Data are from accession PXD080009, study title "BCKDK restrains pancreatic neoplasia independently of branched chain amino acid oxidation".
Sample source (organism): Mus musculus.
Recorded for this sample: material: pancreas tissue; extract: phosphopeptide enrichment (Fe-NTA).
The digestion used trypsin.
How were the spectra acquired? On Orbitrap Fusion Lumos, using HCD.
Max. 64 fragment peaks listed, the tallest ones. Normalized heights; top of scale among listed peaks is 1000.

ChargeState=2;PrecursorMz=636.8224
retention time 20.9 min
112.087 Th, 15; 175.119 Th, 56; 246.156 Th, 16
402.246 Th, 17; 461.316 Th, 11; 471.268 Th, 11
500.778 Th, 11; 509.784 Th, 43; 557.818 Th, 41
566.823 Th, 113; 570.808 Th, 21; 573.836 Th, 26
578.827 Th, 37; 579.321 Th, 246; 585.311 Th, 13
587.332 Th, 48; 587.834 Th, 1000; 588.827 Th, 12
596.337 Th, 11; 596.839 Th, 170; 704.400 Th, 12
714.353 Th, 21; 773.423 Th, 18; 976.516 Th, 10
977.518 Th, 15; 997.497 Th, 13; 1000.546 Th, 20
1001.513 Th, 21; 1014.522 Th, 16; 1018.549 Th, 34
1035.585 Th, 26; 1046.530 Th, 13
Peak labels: 175.119: y1; 402.246: y3; 461.316: b1; 704.400: b3; 471.268: y4-H3PO4; 585.311: y5-H3PO4; 714.353: y6-H3PO4; 773.423: b4-H3PO4; 1000.546: b6-H3PO4; 500.778: b6-H3PO4²⁺; 587.834: precursor-H3PO4²⁺; 112.087: R-NH3 immonium
First choice: [+304.2071]-RENS[+79.9663]VQR [0.99]
From protein: Class A basic helix-loop-helix protein 15 (Bhlha15, Q9QYC3)
Taxon: Mus musculus
Precursor neutral mass: 1271.630 Da
Stretches of unproven order: E2-N3, V5-Q6